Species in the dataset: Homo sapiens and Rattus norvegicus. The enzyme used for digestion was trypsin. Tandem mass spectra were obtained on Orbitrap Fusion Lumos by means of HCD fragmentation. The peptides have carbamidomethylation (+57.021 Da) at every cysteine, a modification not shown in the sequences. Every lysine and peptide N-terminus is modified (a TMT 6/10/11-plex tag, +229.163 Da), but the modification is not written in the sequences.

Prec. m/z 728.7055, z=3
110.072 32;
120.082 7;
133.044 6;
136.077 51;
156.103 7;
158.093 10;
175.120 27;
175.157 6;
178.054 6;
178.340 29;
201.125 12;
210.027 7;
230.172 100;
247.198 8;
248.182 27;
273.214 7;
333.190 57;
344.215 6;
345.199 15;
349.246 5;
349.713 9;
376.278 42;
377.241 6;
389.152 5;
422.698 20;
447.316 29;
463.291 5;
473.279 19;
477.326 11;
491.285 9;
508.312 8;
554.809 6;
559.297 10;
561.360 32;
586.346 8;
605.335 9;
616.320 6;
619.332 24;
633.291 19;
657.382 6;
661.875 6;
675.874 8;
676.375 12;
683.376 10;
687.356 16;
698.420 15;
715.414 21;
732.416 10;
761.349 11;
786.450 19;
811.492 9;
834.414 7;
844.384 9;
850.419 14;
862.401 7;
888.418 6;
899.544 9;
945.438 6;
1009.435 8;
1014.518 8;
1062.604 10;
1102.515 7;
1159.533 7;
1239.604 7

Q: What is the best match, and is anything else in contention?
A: GCGEQTM(ox)IYLAPTLAASR
How sure: confident
Not ruled out: -

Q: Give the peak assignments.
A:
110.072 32 unassigned;
120.082 7 unassigned;
133.044 6 Imm-C(cam);
136.077 51 Imm-Y;
156.103 7 unassigned;
158.093 10 y1-NH3;
175.120 27 y1;
175.157 6 unassigned;
178.054 6 unassigned;
178.340 29 unassigned;
201.125 12 unassigned;
210.027 7 unassigned;
230.172 100 whole tag;
247.198 8 unassigned;
248.182 27 unassigned;
273.214 7 unassigned;
333.190 57 y3;
344.215 6 unassigned;
345.199 15 unassigned;
349.246 5 unassigned;
349.713 9 unassigned;
376.278 42 unassigned;
377.241 6 unassigned;
389.152 5 unassigned;
422.698 20 unassigned;
447.316 29 unassigned;
463.291 5 unassigned;
473.279 19 unassigned;
477.326 11 unassigned;
491.285 9 unassigned;
508.312 8 unassigned;
554.809 6 unassigned;
559.297 10 unassigned;
561.360 32 unassigned;
586.346 8 unassigned;
605.335 9 unassigned;
616.320 6 unassigned;
619.332 24 unassigned;
633.291 19 b4;
657.382 6 unassigned;
661.875 6 unassigned;
675.874 8 unassigned;
676.375 12 unassigned;
683.376 10 unassigned;
687.356 16 unassigned;
698.420 15 unassigned;
715.414 21 y7;
732.416 10 unassigned;
761.349 11 b5;
786.450 19 y8;
811.492 9 unassigned;
834.414 7 unassigned;
844.384 9 b6-H2O;
850.419 14 unassigned;
862.401 7 b6;
888.418 6 unassigned;
899.544 9 y9;
945.438 6 b7-CH4SO;
1009.435 8 b7;
1014.518 8 unassigned;
1062.604 10 y10;
1102.515 7 unassigned;
1159.533 7 unassigned;
1239.604 7 unassigned

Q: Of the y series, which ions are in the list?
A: y1, y3, y7, y8, y9 and y10.

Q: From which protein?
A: Complement C4-A (C4A, P0C0L4, Homo sapiens), residues 1009 to 1026; number of other genes with the same peptide: 1.